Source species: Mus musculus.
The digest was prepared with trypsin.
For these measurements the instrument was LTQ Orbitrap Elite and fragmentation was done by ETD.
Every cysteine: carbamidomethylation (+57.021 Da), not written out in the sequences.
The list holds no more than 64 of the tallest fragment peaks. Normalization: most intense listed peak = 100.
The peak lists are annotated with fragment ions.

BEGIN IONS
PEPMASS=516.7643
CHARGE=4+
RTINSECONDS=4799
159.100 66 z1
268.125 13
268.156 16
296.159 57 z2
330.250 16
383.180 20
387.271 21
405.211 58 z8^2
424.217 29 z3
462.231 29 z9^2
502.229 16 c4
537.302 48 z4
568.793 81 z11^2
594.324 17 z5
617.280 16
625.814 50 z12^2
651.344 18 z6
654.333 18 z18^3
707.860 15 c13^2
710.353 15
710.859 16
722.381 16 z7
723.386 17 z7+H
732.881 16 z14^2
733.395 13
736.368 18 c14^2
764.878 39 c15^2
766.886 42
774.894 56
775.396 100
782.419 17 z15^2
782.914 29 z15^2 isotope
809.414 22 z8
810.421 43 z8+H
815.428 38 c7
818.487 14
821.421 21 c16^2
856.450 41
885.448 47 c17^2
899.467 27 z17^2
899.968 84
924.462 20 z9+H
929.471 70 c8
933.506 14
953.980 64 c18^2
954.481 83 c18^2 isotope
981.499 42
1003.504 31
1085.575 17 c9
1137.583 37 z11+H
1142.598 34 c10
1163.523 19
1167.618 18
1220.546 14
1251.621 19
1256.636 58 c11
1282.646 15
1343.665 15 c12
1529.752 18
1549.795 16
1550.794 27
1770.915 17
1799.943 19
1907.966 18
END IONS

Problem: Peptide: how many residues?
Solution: Number of residues: 19.

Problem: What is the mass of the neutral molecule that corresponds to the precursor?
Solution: 2063.028 Da, i.e. (m/z − 1.00728) × 4.

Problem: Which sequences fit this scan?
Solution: {"SYSFVLTNRGNSAGGLQHR": 0.99}

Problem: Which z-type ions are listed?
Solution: z1, z2, z3, z4, z5, z6, z7, z8, z9, z11, z12, z14, z15, z17 and z18.

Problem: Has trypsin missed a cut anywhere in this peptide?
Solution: After R9; 1 in total.